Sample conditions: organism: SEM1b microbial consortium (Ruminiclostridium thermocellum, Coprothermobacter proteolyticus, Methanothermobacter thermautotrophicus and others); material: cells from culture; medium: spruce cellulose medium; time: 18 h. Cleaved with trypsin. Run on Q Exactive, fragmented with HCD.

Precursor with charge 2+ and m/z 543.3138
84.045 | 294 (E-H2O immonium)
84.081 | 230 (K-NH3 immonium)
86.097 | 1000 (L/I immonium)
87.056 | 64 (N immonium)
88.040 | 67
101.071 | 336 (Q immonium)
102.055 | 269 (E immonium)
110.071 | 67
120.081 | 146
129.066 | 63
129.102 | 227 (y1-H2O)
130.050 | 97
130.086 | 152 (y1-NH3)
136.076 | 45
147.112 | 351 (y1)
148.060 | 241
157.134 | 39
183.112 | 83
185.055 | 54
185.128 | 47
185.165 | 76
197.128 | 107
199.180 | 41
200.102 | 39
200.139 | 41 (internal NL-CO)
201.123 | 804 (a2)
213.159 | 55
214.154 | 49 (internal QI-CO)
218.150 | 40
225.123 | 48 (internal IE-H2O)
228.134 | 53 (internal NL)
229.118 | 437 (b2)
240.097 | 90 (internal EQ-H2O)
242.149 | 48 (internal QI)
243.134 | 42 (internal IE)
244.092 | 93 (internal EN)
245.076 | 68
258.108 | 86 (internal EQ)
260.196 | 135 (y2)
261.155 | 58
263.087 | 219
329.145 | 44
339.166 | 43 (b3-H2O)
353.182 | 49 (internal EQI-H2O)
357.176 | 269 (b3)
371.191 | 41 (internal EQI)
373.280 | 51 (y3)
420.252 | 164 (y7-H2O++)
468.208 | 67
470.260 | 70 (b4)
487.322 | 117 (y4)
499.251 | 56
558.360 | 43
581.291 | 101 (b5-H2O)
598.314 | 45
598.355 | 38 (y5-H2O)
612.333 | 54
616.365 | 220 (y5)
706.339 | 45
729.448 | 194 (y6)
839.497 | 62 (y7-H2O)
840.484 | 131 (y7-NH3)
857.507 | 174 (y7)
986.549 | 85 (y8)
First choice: VEQIENLLK
Match probability: 99%
Monoisotopic mass: 1084.6128 Da; Matched intensity: 77%; Bond coverage: 8 of 8; Protein: Peptide chain release factor 2 (prfB, B5Y946); Position in protein: 69-77; Taxon: Coprothermobacter proteolyticus; Residues the ladder does not order: none